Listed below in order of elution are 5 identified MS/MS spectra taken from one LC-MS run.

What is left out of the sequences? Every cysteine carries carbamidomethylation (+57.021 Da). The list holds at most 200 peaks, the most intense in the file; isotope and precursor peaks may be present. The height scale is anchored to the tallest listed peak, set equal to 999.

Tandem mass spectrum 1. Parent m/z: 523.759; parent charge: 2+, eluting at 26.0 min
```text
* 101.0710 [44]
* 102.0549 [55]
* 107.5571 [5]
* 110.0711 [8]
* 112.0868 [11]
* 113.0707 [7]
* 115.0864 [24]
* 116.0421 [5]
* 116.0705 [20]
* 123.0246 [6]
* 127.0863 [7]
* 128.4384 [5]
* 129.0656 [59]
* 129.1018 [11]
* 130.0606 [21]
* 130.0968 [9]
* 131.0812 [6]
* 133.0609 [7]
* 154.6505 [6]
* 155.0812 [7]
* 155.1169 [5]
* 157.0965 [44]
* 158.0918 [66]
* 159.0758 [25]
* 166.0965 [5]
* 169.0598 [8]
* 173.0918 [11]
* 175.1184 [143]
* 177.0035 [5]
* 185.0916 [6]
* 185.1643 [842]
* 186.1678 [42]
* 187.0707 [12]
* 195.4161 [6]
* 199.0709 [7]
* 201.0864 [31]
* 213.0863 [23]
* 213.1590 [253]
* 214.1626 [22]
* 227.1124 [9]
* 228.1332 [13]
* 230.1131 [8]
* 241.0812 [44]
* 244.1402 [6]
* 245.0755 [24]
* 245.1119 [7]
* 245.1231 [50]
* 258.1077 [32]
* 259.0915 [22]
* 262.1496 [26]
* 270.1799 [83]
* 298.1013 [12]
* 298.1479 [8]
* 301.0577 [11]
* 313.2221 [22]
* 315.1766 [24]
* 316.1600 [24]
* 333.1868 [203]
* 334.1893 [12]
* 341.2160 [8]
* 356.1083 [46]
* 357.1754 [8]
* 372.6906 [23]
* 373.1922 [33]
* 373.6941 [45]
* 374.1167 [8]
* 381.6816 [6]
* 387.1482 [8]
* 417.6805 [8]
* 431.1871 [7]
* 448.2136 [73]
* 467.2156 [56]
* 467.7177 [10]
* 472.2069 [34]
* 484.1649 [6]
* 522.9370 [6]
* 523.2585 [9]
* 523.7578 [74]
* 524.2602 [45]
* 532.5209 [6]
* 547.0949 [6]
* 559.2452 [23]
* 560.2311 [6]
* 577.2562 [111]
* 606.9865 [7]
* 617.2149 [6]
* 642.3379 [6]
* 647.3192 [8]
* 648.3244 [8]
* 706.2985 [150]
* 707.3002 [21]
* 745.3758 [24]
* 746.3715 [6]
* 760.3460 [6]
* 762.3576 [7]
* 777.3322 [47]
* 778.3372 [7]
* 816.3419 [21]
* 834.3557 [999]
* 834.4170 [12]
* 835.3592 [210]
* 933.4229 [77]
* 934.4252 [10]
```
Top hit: LVGAEEDASR [99%]
Formula: C42H71N13O18
Bond coverage: 9 of 9
Peptide ends: one end was not made by the enzyme
Peak labels: 101.07 internal GA-CO | 102.05 imm. E | 112.09 imm. R-NH3 | 129.07 internal GA | 129.10 internal VG-CO | 131.08 internal AS-CO | 157.10 internal VG | 158.09 y1-NH3+ | 159.08 internal AS | 173.09 internal AE-CO | 175.12 y1+ | 185.16 a2+ | 186.17 a2+ isotope | 187.07 internal DA | 201.09 internal AE | 213.16 b2+ | 214.16 b2+ isotope | 228.13 internal VGA | 241.08 internal EE-H2O | 244.14 y2-H2O+ | 245.08 internal ED | 245.12 y2-NH3+ | 258.11 internal GAE | 259.09 internal EE | 262.15 y2+ | 270.18 b3+ | 313.22 a4+ | 315.18 y3-H2O+ | 316.16 y3-NH3+ | 333.19 y3+ | 334.19 y3+ isotope | 341.22 b4+ | 356.11 internal EED-H2O | 357.18 internal VGAE | 374.12 internal EED | 387.15 internal GAEE | 417.68 y8++ | 431.19 y4-NH3+ | 448.21 y4+ | 467.22 y9++ | 467.72 y9++ isotope | 523.76 prec++ | 524.26 prec++ isotope | 559.25 y5-H2O+ | 560.23 y5-NH3+ | 577.26 y5+ | 706.30 y6+ | 707.30 y6+ isotope | 777.33 y7+ | 778.34 y7+ isotope | 816.34 y8-H2O+ | 834.36 y8+ | 835.36 y8+ isotope | 933.42 y9+ | 934.43 y9+ isotope

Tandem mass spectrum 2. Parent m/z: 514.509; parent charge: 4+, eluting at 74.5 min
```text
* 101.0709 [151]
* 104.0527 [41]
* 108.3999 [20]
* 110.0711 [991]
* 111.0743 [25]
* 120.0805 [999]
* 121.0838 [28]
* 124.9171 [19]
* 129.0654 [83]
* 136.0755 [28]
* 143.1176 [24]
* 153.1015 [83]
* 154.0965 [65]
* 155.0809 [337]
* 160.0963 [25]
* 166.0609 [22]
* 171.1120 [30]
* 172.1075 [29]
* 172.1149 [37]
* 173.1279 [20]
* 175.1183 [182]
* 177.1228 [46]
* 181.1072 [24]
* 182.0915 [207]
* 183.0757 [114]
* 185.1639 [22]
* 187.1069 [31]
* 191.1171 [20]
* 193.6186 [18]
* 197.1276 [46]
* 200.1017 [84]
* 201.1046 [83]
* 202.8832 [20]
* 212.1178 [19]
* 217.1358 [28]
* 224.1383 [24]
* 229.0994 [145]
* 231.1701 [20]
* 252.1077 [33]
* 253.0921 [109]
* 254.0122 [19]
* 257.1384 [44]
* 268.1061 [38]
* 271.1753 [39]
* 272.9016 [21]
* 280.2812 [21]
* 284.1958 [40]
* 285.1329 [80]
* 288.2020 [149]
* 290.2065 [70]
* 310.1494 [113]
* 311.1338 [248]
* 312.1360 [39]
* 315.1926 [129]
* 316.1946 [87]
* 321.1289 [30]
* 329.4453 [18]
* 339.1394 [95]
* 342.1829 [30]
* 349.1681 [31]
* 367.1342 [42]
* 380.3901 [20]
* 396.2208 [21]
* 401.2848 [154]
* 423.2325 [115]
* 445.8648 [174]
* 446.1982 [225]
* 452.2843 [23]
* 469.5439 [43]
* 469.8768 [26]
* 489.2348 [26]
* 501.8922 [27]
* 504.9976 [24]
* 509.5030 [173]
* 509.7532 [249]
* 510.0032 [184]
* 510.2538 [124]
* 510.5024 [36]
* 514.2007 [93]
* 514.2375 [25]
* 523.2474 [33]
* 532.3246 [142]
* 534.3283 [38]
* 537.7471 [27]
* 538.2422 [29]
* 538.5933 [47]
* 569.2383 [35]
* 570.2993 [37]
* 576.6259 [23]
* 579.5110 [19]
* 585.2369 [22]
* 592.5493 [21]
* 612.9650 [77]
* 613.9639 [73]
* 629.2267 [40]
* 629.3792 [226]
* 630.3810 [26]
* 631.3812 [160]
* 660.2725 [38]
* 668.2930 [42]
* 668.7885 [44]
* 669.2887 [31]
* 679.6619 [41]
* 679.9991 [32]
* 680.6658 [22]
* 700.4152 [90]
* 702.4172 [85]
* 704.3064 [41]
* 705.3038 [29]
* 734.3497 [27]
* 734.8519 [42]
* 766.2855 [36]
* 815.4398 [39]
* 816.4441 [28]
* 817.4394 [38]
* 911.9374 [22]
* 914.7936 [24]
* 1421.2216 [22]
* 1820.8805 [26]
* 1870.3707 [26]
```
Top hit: QAQIFHDGGHFDAPMILR picked at isotope +2 [99%]
Formula: C92H137N27O25S
Bond coverage: 9 of 17
Peak labels: 101.07 a1+ | 104.05 imm. M | 110.07 imm. H | 111.07 imm. H isotope | 120.08 imm. F | 121.08 imm. F isotope | 172.11 a2+ | 175.12 y1+ | 182.09 b2-H2O+ | 183.08 b2-NH3+ | 200.10 b2+ | 201.10 internal PM-CO | 229.10 internal PM | 252.11 internal GGH | 253.09 internal HD | 257.14 internal FH-CO | 271.18 y2-NH3+ | 285.13 internal FH | 288.20 y2+ | 310.15 b3-H2O+ | 311.13 b3-NH3+ | 312.14 b3-NH3+ isotope | 315.19 y5++ | 342.18 internal PMI | 367.13 internal HDGG | 401.28 y3+ | 423.23 b4-H2O+ | 489.23 y13+++ | 509.50 prec-H2O++++ | 509.75 prec-NH3++++ | 510.00 prec-NH3++++ isotope | 510.25 prec-NH3++++ 2nd isotope | 510.50 prec-NH3++++ 3rd isotope | 532.32 y4+ | 570.30 b5-H2O+ | 629.38 y5+ | 630.38 y5+ isotope | 631.38 y5+ 2nd isotope | 668.29 b12-H2O++ | 668.79 b12-NH3++ | 669.29 b12-NH3++ isotope | 700.42 y6+ | 704.31 b13-NH3++ | 815.44 y7+ | 816.44 y7+ isotope

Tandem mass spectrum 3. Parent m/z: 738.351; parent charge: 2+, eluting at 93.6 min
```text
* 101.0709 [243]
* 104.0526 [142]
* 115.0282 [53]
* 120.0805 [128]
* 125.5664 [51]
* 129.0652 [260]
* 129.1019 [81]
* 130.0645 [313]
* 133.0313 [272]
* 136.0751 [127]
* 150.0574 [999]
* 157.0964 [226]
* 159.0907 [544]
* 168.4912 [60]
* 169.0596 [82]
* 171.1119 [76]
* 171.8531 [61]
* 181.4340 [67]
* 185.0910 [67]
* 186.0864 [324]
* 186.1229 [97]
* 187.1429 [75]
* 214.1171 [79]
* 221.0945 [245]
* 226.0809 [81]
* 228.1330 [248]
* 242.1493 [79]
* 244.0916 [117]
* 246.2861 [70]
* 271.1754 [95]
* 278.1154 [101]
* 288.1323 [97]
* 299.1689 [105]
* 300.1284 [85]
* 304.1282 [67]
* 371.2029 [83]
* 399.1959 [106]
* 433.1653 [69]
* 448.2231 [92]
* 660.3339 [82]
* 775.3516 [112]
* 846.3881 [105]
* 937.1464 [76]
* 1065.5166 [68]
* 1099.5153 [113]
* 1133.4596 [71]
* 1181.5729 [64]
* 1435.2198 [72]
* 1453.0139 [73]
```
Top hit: GQNVDQVTWAVGAM [99%]
Formula: C63H98N18O21S
Bond coverage: 8 of 13
Peptide ends: one end was not made by the enzyme
Peak labels: 101.07 imm. Q | 104.05 imm. M | 129.07 internal GA | 129.10 internal VG-CO | 150.06 y1+ | 157.10 internal VG | 159.09 imm. W | 169.06 b2-NH3+ | 171.11 internal AV | 186.09 b2+ | 186.12 internal NV-CO | 214.12 internal NV | 221.09 y2+ | 228.13 internal QV | 244.09 internal DQ | 278.12 y3+ | 288.13 internal TW | 299.17 internal AVGA | 300.13 b3+ | 371.20 a4+ | 399.20 b4+ | 448.22 y5+ | 1099.52 b10+

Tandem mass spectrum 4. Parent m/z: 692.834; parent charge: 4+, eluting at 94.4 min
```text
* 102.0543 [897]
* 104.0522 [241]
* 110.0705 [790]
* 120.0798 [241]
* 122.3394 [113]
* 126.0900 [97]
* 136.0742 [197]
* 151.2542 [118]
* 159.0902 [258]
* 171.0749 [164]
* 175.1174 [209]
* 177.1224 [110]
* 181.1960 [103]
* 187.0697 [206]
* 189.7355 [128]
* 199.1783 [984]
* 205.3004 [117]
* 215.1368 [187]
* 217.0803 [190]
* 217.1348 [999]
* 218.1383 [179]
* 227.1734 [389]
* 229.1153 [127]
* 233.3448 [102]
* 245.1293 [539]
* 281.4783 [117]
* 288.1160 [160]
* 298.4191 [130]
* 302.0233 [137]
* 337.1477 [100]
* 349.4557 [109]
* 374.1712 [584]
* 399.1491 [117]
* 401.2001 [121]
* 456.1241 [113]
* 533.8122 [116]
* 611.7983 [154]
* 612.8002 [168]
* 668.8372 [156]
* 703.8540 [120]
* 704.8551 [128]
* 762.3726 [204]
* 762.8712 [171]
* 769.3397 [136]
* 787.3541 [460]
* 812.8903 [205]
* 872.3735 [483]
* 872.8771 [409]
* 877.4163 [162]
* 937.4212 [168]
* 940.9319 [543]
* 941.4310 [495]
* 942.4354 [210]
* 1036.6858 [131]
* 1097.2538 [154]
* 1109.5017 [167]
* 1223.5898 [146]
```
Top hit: MLELGENVEETDALLATHEDLMHR picked at isotope +2 [90%]
Formula: C116H188N32O42S2
Bond coverage: 9 of 23
Peak labels: 102.05 imm. E | 104.05 imm. M | 110.07 imm. H | 175.12 y1+ | 217.13 a2+ | 218.14 a2+ isotope | 245.13 b2+ | 288.12 internal TDA | 374.17 b3+ | 401.20 internal TDAL | 611.80 y10++ | 703.85 y12++ | 769.34 b7-H2O+ | 787.35 b7+ | 937.42 y7+ | 940.93 y16++ | 941.43 y16++ isotope | 1109.50 y9+

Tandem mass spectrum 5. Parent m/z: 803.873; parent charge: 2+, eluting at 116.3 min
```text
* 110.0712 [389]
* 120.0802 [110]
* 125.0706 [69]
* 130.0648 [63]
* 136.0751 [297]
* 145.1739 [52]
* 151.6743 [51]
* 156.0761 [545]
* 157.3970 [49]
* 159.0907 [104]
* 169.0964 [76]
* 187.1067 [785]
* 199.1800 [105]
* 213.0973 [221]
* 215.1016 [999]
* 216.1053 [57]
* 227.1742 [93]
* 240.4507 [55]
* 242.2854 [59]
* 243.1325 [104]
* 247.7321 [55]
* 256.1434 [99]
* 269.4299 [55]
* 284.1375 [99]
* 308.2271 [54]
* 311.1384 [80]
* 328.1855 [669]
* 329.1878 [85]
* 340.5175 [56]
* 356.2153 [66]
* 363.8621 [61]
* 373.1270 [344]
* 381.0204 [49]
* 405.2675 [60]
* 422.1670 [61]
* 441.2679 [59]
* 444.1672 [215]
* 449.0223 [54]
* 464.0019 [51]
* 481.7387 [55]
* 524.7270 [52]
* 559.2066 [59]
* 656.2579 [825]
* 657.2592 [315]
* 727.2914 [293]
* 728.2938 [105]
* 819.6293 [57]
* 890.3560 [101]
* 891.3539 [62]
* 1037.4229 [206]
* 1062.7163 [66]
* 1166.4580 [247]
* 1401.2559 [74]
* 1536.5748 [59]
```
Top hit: DVLIEFYAPWCGH [99%]
Formula: C76H103N17O20S
Bond coverage: 11 of 12
Peptide ends: one end was not made by the enzyme
Peak labels: 110.07 imm. H | 120.08 imm. F | 136.08 imm. Y | 156.08 y1+ | 159.09 imm. W | 169.10 internal AP | 187.11 a2+ | 199.18 internal LI-CO | 213.10 y2+ | 215.10 b2+ | 216.11 b2+ isotope | 227.17 internal LI | 243.13 internal IE | 256.14 internal PW-CO | 284.14 internal PW | 311.14 internal FY | 328.19 b3+ | 329.19 b3+ isotope | 356.22 internal LIE | 373.13 y3+ | 441.27 b4+ | 444.17 internal PWC | 559.21 y4+ | 656.26 y5+ | 657.26 y5+ isotope | 727.29 y6+ | 728.29 y6+ isotope | 890.36 y7+ | 891.35 y7+ isotope | 1037.42 y8+ | 1166.46 y9+

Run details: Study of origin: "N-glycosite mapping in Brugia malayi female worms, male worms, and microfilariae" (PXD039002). The sample originates from Brugia malayi. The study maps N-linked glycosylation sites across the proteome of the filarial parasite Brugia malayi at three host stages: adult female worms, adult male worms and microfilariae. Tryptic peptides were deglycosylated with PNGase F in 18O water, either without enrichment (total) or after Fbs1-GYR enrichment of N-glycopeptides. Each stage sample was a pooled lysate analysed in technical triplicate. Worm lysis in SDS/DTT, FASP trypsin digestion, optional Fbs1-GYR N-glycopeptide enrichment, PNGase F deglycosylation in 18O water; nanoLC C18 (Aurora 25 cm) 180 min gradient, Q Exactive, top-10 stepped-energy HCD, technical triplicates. Sample details: material: whole worms; time: adult female; treatment: PNGase F deglycosylation in 18O water; extract: total tryptic peptides (no enrichment). Digest: trypsin. Peptides were fragmented with HCD and the spectra were recorded on Q Exactive.